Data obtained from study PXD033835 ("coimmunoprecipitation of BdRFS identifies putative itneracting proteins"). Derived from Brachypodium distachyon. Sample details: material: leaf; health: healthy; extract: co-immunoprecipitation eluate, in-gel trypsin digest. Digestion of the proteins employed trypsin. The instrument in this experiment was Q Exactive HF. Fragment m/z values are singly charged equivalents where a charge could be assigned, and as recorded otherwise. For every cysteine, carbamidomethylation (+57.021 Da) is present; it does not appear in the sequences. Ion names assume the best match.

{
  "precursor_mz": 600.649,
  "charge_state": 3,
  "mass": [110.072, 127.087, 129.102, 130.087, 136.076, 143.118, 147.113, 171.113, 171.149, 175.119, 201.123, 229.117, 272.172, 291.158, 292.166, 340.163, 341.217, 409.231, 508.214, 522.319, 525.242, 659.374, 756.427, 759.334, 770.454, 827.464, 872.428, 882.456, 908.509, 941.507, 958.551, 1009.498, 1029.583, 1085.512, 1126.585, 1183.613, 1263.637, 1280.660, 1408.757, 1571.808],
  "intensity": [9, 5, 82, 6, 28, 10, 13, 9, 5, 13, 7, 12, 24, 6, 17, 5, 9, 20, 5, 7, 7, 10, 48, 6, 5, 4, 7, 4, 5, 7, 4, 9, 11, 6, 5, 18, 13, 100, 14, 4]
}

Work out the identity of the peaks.
- 175.12: y1
- 272.17: y2
- 409.23: y3
- 522.32: y4
- 659.37: y5
- 756.43: y6
- 827.46: y7
- 941.51: y8
- 1126.59: y10
- 1183.61: y11
- 1280.66: y12
- 1408.76: y13
- 1571.81: y14
- 229.12: b2
- 1263.64: y12-NH3
- 201.12: a2
- 292.17: internal YK
- 340.16: internal PGGQ
- 525.24: internal PGGQNA
- 110.07: imm H
- 136.08: imm Y

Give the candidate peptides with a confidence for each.
IDYKPGGQNAPHIHPR (99%)

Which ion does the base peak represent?
m/z 1280.660: y12, the last 12 residues (PGGQNAPHIHPR), charge 1+.

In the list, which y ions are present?
y1, y2, y3, y4, y5, y6, y7, y8, y10, y11, y12, y13 and y14.